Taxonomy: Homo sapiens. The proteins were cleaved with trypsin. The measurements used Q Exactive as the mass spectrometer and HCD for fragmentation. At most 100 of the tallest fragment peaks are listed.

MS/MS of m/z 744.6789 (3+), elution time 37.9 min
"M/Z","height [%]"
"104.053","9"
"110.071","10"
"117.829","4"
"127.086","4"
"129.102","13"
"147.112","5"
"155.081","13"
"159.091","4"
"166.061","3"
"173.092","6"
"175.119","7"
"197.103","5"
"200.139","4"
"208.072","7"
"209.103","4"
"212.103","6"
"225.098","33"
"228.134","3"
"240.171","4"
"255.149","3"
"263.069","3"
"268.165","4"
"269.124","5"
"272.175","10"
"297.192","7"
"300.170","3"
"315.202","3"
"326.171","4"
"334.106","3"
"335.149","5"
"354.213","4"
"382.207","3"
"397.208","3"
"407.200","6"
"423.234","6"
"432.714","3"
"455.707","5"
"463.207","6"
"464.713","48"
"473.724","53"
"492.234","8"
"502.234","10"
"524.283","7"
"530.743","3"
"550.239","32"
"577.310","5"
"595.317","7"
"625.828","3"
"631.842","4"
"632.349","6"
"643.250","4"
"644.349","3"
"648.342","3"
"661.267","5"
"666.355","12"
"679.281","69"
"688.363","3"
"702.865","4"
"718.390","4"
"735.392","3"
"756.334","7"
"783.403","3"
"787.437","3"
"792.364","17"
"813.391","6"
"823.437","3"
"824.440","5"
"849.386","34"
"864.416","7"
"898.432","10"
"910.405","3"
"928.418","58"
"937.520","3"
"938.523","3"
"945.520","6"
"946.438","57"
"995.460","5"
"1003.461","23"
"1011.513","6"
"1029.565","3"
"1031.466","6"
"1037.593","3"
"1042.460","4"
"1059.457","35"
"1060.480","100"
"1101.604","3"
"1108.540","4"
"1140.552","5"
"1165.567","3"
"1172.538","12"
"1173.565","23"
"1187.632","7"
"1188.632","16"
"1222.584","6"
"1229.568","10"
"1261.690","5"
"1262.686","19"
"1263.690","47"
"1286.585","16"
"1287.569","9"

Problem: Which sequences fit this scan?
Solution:
1. TAIHTAAM(ox)DMLGGPGIESQC(cam)R [secure, 99%]

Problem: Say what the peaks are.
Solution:
m/z 104.053: imm M
m/z 110.071: imm H
m/z 155.081: b2-18
m/z 173.092: b2
m/z 175.119: y1
m/z 212.103: int GGP
m/z 228.134: int LGG
m/z 263.069: int M(ox)D
m/z 268.165: b3-18
m/z 269.124: int GGPG
m/z 334.106: int AM(ox)D
m/z 335.149: y2
m/z 397.208: int PGIE
m/z 407.200: b8^2
m/z 423.234: b4
m/z 455.707: b9-18^2
m/z 463.207: y3
m/z 464.713: b9^2
m/z 473.724: y8^2
m/z 502.234: y9^2
m/z 524.283: b5
m/z 530.743: y10^2
m/z 550.239: y4
m/z 577.310: b6-18
m/z 595.317: b6
m/z 648.342: b7-18
m/z 661.267: y5-18
m/z 666.355: b7
m/z 679.281: y5
m/z 792.364: y6
m/z 813.391: b8
m/z 849.386: y7
m/z 864.416: b9-64
m/z 910.405: b9-18
m/z 928.418: b9
m/z 946.438: y8
m/z 995.460: b10-64
m/z 1003.461: y9
m/z 1031.466: a10
m/z 1059.457: b10
m/z 1060.480: y10
m/z 1108.540: b11-64
m/z 1165.567: b12-64
m/z 1172.538: b11
m/z 1173.565: y11
m/z 1222.584: b13-64
m/z 1229.568: b12
m/z 1286.585: b13
m/z 1287.569: y12-17

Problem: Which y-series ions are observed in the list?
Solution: y1, y2, y3, y4, y5, y6, y7, y8, y9, y10 and y11.

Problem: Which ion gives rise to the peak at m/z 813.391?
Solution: Identity of m/z 813.391: b8 - the first 8 residues (TAIHTAAM), charge 1+.

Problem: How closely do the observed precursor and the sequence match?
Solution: Calculation gives m/z 744.6784, hence an error of +0.7 ppm.

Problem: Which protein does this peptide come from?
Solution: Hydroxysteroid dehydrogenase-like protein 2 (HSDL2, Q6YN16), residues 199 to 219.